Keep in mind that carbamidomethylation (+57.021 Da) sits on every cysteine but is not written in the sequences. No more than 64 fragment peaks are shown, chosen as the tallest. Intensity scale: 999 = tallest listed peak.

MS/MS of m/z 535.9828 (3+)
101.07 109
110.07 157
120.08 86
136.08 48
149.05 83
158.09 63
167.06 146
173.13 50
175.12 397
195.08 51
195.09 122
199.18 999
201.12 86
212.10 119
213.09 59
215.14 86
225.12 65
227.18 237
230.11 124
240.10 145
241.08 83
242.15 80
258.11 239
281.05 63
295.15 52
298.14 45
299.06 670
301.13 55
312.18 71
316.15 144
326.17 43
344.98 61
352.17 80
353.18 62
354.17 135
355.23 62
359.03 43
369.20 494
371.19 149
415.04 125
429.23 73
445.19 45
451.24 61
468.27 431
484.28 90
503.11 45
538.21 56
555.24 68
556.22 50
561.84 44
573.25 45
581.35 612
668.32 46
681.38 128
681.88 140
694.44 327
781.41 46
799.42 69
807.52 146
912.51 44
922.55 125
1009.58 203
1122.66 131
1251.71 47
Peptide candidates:
1) IIQELSDIILVGHR [0.99]
Mods: none
Elemental formula: C72H124N20O21
Monoisotopic mass: 1604.9250 Da
Precursor mass error: +1.0 ppm
Explained intensity: 74%
Identified fragments: Q immonium 101.07 | H immonium 110.07 | y1-NH3 158.09 | internal LS-CO 173.13 | y1 175.12 | internal GH 195.09 | a2 199.18 | internal LS 201.12 | b2 227.18 | internal QE-CO 230.11 | internal QE-H2O 240.10 | internal IQ 242.15 | internal QE 258.11 | y2-NH3 295.15 | internal LSD-H2O 298.14 | y2 312.18 | internal LSD 316.15 | y3-NH3 352.17 | internal IQE-H2O 353.18 | b3 355.23 | y3 369.20 | internal IQE 371.19 | internal LSDI 429.23 | internal ELSD 445.19 | y4-NH3 451.24 | y4 468.27 | b4 484.28 | y10^2 561.84 | y5 581.35 | y12-H2O^2 681.38 | y12-NH3^2 681.88 | y6 694.44 | b7-H2O 781.41 | b7 799.42 | y7 807.52 | b8 912.51 | y8 922.55 | y9 1009.58 | y10 1122.66 | y11 1251.71

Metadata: Proteolytic enzyme: trypsin. MS instrument: Q Exactive.